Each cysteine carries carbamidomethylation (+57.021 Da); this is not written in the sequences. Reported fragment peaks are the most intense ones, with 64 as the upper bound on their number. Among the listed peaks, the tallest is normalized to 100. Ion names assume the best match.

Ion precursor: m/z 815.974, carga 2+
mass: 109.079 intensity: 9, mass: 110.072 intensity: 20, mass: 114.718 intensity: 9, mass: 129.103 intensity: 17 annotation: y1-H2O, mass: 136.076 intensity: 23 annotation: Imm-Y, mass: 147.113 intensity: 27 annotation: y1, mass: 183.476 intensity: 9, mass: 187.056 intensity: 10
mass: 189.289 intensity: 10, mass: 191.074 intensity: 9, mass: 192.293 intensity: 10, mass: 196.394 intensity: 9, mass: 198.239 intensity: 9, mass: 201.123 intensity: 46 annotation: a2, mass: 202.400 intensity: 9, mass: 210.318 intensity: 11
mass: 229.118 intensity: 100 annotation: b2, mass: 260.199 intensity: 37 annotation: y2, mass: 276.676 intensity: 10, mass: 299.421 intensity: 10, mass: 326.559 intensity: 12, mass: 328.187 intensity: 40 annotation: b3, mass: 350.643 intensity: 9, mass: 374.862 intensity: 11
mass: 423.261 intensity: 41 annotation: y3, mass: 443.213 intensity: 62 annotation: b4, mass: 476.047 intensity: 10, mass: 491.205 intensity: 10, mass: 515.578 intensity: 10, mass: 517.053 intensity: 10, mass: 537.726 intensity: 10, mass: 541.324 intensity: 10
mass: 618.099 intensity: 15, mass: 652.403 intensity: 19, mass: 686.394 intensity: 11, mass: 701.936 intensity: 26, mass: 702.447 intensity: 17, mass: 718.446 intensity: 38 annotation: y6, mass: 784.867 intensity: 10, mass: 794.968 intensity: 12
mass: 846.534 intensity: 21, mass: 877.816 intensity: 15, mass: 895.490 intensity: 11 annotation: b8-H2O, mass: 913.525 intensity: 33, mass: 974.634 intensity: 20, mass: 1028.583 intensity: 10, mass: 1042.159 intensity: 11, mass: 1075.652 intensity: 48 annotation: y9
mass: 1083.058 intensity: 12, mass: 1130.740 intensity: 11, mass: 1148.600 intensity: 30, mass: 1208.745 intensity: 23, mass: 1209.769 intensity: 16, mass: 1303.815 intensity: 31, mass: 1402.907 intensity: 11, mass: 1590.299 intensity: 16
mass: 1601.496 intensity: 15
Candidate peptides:
- DLVDITKQPVVYLK: high
Elemental formula: C76H127N17O22 | Calculated monoisotopic mass: 1629.9342 Da | Intensity explained: 44% | Cleavages seen: 8 of 13 | Protein match: General transcription factor IIF subunit 2 (GTF2F2, P13984) | Position in protein: 201-214 | Stretches of unproven order: D1-L2, T6-Q8, P9-V11

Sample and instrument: Origin (species): Homo sapiens. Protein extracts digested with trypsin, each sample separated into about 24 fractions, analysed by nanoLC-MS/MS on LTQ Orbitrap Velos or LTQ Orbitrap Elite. Proteolysis was carried out with trypsin. Fragmentation = HCD.